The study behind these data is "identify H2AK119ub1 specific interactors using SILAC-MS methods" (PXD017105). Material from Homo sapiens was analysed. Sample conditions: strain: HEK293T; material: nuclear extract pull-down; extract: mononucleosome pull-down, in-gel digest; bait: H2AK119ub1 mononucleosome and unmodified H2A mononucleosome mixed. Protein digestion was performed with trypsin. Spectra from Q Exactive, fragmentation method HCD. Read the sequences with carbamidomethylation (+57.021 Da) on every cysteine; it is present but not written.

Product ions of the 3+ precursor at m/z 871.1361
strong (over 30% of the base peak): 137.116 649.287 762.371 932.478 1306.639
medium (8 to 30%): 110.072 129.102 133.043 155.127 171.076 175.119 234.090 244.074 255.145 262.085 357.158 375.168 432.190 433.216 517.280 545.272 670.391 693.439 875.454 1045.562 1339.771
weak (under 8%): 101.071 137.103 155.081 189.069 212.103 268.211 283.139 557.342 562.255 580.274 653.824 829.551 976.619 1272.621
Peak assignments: y_1+ at 155.127, y_2+ at 268.211, y_6+ at 693.439, y_7+ at 829.551, y_8+ at 976.619, y_9++ at 557.342, y_11+ at 1339.771, y_11++ at 670.391, b_10++ at 580.274, b_11+ at 1272.621, y_1-H2O+ at 137.116, immonium Q at 101.071, immonium H at 110.072
Sequences that fit:
- K[Label:13C(6)15N(2)]QALAEHEDELPEHFK[Label:13C(6)15N(2)]PSQLIK[Label:13C(6)15N(2)], probability 90%
Mods: a heavy SILAC label on K1, a heavy SILAC label on K16 and a heavy SILAC label on K22
Calculated monoisotopic mass: 2610.3868 Da
Precursor mass error: -0.1 ppm
Share of listed intensity explained: 23%
Backbone bonds with an ion: 8 of 21
Taxon: Homo sapiens